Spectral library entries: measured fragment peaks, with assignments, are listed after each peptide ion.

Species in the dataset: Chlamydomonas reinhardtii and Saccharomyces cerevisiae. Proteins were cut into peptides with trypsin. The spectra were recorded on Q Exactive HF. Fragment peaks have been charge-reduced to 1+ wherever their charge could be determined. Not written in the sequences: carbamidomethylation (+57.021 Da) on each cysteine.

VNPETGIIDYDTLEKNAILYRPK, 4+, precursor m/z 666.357
<peaks>
m/z 197.093 (26) (b2-NH3)
m/z 199.108 (30) (internal-PE-CO)
m/z 201.124 (24)
m/z 210.025 (21)
m/z 214.119 (43) (b2)
m/z 227.103 (40) (internal-PE)
m/z 228.135 (11)
m/z 244.166 (14) (y2)
m/z 260.197 (11)
m/z 276.098 (18)
m/z 328.149 (20) (internal-PET)
m/z 359.027 (13)
m/z 385.172 (15) (internal-PETG)
m/z 470.259 (24)
m/z 485.282 (15)
m/z 498.256 (20) (internal-PETGI)
m/z 563.333 (53) (y4)
m/z 586.330 (84)
m/z 676.415 (100) (y5)
m/z 714.390 (34)
m/z 726.363 (23)
m/z 789.506 (24) (y6)
m/z 814.451 (11)
m/z 829.459 (13)
m/z 834.393 (12)
m/z 860.542 (19) (y7)
m/z 862.486 (24) (y14++)
m/z 915.560 (15)
m/z 974.579 (47) (y8)
m/z 1061.567 (15) (y18++)
m/z 1102.668 (13) (y9)
m/z 1231.700 (14) (y10)
m/z 1438.735 (14)
m/z 1445.851 (26) (y12)
m/z 1560.865 (29) (y13)
m/z 1724.923 (18)
m/z 1838.961 (76) (y15)
m/z 1952.049 (74) (y16)
m/z 2223.205 (50) (y19)
m/z 2352.228 (18) (y20)
</peaks>
Confidence in the match: confident, 99%

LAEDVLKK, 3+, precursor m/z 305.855
<peaks>
m/z 70.066 (3)
m/z 72.081 (10) (immonium V)
m/z 84.081 (14) (immonium K-NH3)
m/z 85.011 (4)
m/z 86.097 (100) (immonium L/I)
m/z 87.045 (21)
m/z 102.055 (11) (immonium E)
m/z 103.039 (7)
m/z 113.060 (3)
m/z 120.081 (8)
m/z 129.102 (41) (y1-H2O)
m/z 130.086 (7) (y1-NH3)
m/z 131.071 (6)
m/z 134.994 (3)
m/z 143.070 (3)
m/z 147.113 (15) (y1)
m/z 155.082 (11)
m/z 157.134 (8) (a2)
m/z 159.066 (5)
m/z 173.092 (43) (internal-AE-CO)
m/z 175.119 (3)
m/z 185.129 (5) (b2)
m/z 187.110 (4) (internal-DV-CO)
m/z 201.087 (20) (internal-AE)
m/z 214.116 (7)
m/z 215.103 (6) (internal-DV)
m/z 231.109 (8)
m/z 242.186 (13) (internal-LK)
m/z 245.077 (4) (internal-ED)
m/z 257.197 (4) (y2-H2O)
m/z 271.119 (4)
m/z 275.208 (18) (y2)
m/z 316.114 (10) (internal-AED)
m/z 344.146 (3) (internal-EDV)
m/z 388.292 (10) (y3)
m/z 487.362 (6) (y4)
m/z 602.389 (22) (y5)
m/z 713.419 (13) (y6-H2O)
m/z 731.428 (6) (y6)
m/z 802.469 (7) (y7)
</peaks>
Confidence in the match: confident, 99%

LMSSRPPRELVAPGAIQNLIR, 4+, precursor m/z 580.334
<peaks>
m/z 169.134 (6)
m/z 173.128 (5)
m/z 175.119 (15) (y1)
m/z 178.053 (3)
m/z 200.140 (3)
m/z 210.026 (6)
m/z 217.137 (4) (a2)
m/z 226.120 (3) (internal-APG)
m/z 249.160 (3)
m/z 271.174 (3) (y2-NH3)
m/z 277.155 (3)
m/z 288.204 (8) (y2)
m/z 356.190 (3) (internal-IQN)
m/z 401.287 (7) (y3)
m/z 515.330 (36) (y4)
m/z 575.299 (4) (b5)
m/z 625.373 (3)
m/z 625.379 (6)
m/z 626.363 (18) (y5-NH3)
m/z 643.389 (60) (y5)
m/z 654.357 (4)
m/z 732.414 (4)
m/z 756.474 (8) (y6)
m/z 883.574 (3)
m/z 884.533 (7) (y8)
m/z 959.539 (3)
m/z 960.559 (3)
m/z 1238.703 (4) (a11)
m/z 1266.700 (4) (b11)
m/z 1309.732 (10)
m/z 1337.738 (24) (b12)
m/z 1464.803 (6)
m/z 1491.811 (73) (b14)
m/z 1534.851 (94) (a15)
m/z 1562.847 (100) (b15)
m/z 1647.935 (22) (a16)
m/z 1675.930 (13) (b16)
m/z 2074.192 (14) (y19)
m/z 2206.216 (4)
m/z 2320.980 (6)
</peaks>
Confidence in the match: confident, 99%

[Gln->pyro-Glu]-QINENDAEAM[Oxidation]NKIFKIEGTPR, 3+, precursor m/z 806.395
<peaks>
m/z 173.130 (14)
m/z 175.119 (30) (y1)
m/z 178.053 (51)
m/z 197.129 (31) (a2)
m/z 201.124 (19)
m/z 203.021 (11)
m/z 210.025 (64)
m/z 215.139 (36)
m/z 216.099 (11)
m/z 226.084 (13)
m/z 226.119 (11)
m/z 228.136 (13)
m/z 243.136 (18)
m/z 244.095 (17)
m/z 300.156 (20) (internal-IEG)
m/z 339.168 (29) (b3)
m/z 341.219 (17)
m/z 430.240 (15) (y4)
m/z 468.205 (10) (b4)
m/z 485.280 (24)
m/z 559.287 (21) (y5)
m/z 672.371 (30) (y6)
m/z 674.352 (22)
m/z 728.919 (12)
m/z 776.402 (17)
m/z 777.395 (12)
m/z 788.388 (17)
m/z 829.451 (16)
m/z 886.464 (11)
m/z 918.474 (23) (y16++)
m/z 943.492 (15) (y17-CH4SO++)
m/z 944.461 (12)
m/z 947.529 (30) (y8)
m/z 975.495 (16) (y17++)
m/z 1322.683 (100)
m/z 1423.734 (18)
m/z 1520.822 (21) (y13)
m/z 1592.765 (14)
m/z 1649.864 (23) (y14)
m/z 1720.911 (19) (y15)
</peaks>
Confidence in the match: confident, 99%

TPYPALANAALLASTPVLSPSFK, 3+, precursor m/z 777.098
<peaks>
m/z 169.134 (9) (internal-PV-CO)
m/z 171.113 (4) (a2)
m/z 178.053 (4)
m/z 197.129 (10) (internal-PV)
m/z 210.026 (6)
m/z 227.175 (5) (internal-LL)
m/z 245.113 (17)
m/z 254.150 (6)
m/z 294.181 (7) (y2)
m/z 296.197 (4)
m/z 381.213 (4) (y3)
m/z 397.244 (6) (internal-PVLS)
m/z 460.255 (5) (y4-H2O)
m/z 462.169 (6)
m/z 478.266 (51) (y4)
m/z 565.298 (30) (y5)
m/z 583.326 (18)
m/z 609.340 (6)
m/z 643.344 (5) (b6)
m/z 678.383 (22) (y6)
m/z 710.376 (4)
m/z 714.380 (8) (b7)
m/z 827.430 (10)
m/z 828.429 (44) (b8)
m/z 856.496 (4) (y8-H2O)
m/z 874.504 (100) (y8)
m/z 882.442 (5) (b9-NH3)
m/z 899.462 (64) (b9)
m/z 952.488 (8) (b10-H2O)
m/z 953.478 (15) (b10-NH3)
m/z 970.499 (97) (b10)
m/z 975.550 (12) (y9)
m/z 1009.536 (8)
m/z 1062.584 (30) (y10)
m/z 1065.575 (6) (b11-H2O)
m/z 1066.566 (11) (b11-NH3)
m/z 1083.584 (63) (b11)
m/z 1097.590 (4)
m/z 1133.620 (20) (y11)
m/z 1196.662 (4) (b12)
</peaks>
Confidence in the match: confident, 99%